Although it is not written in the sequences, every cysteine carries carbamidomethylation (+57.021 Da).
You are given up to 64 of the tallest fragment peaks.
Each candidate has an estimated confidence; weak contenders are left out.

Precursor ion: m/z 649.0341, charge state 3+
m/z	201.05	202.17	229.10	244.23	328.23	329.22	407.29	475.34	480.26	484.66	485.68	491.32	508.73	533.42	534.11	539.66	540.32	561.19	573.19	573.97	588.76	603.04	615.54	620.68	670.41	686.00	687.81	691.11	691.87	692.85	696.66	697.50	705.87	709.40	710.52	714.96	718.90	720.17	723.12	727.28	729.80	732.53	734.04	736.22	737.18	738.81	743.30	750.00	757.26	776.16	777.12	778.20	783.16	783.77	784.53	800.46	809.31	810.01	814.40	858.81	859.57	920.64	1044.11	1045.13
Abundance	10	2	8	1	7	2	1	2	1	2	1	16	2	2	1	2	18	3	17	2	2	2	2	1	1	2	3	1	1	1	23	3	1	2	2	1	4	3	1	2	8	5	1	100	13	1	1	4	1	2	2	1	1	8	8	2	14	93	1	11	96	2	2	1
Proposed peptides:
#1 DIVFPTEIIGKRTRQAT | 0.90
Precursor mass error: +0.6 ppm
Bond coverage: 4 of 16
Protein: Small ribosomal subunit protein eS7 (rps7, Q10101)
Position in protein: 130-146
Organism: Schizosaccharomyces pombe
Order not shown by the fragments: D1-I2, F4-P5, T6-K11, R12-T17
Identified fragments: 736.22 y13(2+) or b13(2+), 540.32 y14(3+), 573.19 y15(3+), 491.32 y13(3+) or b13(3+), 809.31 y14(2+), 858.81 y15(2+), 201.05 a2, 229.10 b2, 784.53 b7-H2O, 328.23 b3, 732.53 y6, 687.81 y12(2+)

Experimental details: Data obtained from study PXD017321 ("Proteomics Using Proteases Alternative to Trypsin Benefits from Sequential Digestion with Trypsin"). The sample was obtained from Schizosaccharomyces pombe OY26. Sample conditions: strain: oy26; material: whole cell lysate; extract: in-gel digest with AspN. The sample was digested using Asp-N. Acquisition details: instrument LTQ Orbitrap Elite, fragmentation CID. MS2 resolution: low (0.5 m/z tolerance).